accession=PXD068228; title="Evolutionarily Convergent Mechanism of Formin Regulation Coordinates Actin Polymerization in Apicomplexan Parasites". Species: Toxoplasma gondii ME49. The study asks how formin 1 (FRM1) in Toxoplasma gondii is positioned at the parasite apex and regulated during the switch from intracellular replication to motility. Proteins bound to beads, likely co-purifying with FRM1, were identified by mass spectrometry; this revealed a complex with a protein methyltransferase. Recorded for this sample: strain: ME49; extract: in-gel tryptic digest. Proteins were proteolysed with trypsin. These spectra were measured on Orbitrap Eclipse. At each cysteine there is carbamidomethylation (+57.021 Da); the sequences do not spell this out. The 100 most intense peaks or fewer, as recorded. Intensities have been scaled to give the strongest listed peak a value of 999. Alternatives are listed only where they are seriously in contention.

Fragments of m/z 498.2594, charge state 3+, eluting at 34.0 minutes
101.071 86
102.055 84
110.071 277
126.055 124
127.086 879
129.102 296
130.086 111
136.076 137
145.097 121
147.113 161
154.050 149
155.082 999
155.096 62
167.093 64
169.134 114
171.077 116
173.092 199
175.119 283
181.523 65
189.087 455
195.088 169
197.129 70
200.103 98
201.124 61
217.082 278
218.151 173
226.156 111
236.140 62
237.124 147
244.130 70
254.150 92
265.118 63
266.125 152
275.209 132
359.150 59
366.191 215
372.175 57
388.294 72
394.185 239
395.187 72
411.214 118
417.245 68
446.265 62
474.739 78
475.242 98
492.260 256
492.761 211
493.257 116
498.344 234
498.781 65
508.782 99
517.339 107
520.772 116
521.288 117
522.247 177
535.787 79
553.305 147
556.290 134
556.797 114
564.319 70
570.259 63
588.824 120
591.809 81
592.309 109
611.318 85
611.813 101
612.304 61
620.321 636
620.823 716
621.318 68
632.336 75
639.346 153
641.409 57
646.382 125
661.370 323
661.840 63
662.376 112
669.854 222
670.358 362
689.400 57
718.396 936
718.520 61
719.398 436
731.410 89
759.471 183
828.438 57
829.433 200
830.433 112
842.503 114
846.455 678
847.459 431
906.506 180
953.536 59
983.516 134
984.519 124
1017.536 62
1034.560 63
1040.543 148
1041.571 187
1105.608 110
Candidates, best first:
* GPVGAAGHQGPFLER | 0.99
Modified residues: none; Error: -1.3 ppm; Bonds covered: 12 of 14; Measured neutral mass: 1491.756 Da
Matched peaks:
b2: 155.082
y6: 718.396
a2: 127.086
y12 2+ isotope: 620.823
y7: 846.455
y12 2+: 620.321
y6 isotope: 719.398
y7 isotope: 847.459
y13 2+ isotope: 670.358
y5: 661.370
y1: 175.119
imm H: 110.071
y8 2+: 492.260
internal AGHQ: 394.185
y13 2+: 669.854
y8 2+ isotope: 492.761
y7-NH3: 829.433
internal GH: 195.088
internal HQ: 266.125
y9: 1040.543
y10 2+: 556.290
y8: 983.516
y8 isotope: 984.519
y9 2+: 520.772
y10 2+ isotope: 556.797
internal PV-CO: 169.134
y5 isotope: 662.376
y7-NH3 isotope: 830.433
a3: 226.156
y11 2+ isotope: 592.309
y12-NH3 2+: 611.813
internal GAA: 200.103
b3: 254.150
imm Q: 101.071
y12-H2O 2+: 611.318
imm E: 102.055
y11 2+: 591.809
internal AGHQ isotope: 395.187
internal PV: 197.129
y4: 564.319
y3: 417.245
internal GH-CO: 167.093
b3-H2O: 236.140
y7-H2O: 828.438
Probable second peptide in the scan: SETAAQM(+15.99)LEEIKK, 3+, precursor 498.59. Ions: y1 147.113, b2 217.082, y2 275.209, y3 388.294, y4 517.339, y5 646.382, y6 759.471, y7 906.506, y8 1034.560